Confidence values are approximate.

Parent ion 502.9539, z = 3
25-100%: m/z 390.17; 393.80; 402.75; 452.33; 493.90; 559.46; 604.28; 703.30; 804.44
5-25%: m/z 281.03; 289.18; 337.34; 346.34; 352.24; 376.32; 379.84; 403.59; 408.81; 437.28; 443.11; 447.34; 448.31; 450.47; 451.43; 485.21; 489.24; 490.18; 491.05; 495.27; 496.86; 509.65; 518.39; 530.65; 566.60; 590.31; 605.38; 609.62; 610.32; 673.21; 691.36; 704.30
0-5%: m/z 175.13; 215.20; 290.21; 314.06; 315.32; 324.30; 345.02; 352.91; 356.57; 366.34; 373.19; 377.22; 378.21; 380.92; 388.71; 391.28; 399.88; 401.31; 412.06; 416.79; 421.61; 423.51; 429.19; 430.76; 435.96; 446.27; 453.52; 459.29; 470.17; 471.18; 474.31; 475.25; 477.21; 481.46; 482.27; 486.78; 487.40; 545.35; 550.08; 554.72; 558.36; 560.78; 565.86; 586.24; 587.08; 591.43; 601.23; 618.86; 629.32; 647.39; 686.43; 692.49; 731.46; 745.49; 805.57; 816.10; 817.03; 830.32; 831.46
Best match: [+229.1629]-AFAATLVDVTNR, very strong
Modifications: a TMT 6/10/11-plex tag on the N-terminus
Calculated mass: 1505.8405 Da
Mass error: -0.4 ppm
Matched intensity: 62%
Termini: one end was not made by the enzyme
Stretches of unproven order: A1-F2
Assigned peaks: 175.13 y1 | 289.18 y2 | 352.24 y6^2+ | 390.17 y3 | 391.28 y3 isotope | 393.80 b6-H2O^2+ | 402.75 b6^2+ | 452.33 b7^2+ | 489.24 y4 | 490.18 y4 isotope | 495.27 y9^2+ | 509.65 b8^2+ | 530.65 y10^2+ | 559.46 b9^2+ | 590.31 b4 | 591.43 b4 isotope | 604.28 y5 | 605.38 y5 isotope | 610.32 b10^2+ | 691.36 b5 | 692.49 b5 isotope | 703.30 y6 | 704.30 y6 isotope | 804.44 b6 | 805.57 b6 isotope

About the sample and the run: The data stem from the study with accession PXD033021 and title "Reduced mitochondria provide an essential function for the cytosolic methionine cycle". The sample was sourced from Paratrimastix pyriformis. Conditions of this sample: material: cells; tmt channels: differential centrifugation subcellular fractions (LOPIT). The digesting enzyme was trypsin. The spectra come from Orbitrap Fusion, and fragmentation was by CID. Low-resolution MS/MS; allow 0.5 m/z on fragment masses.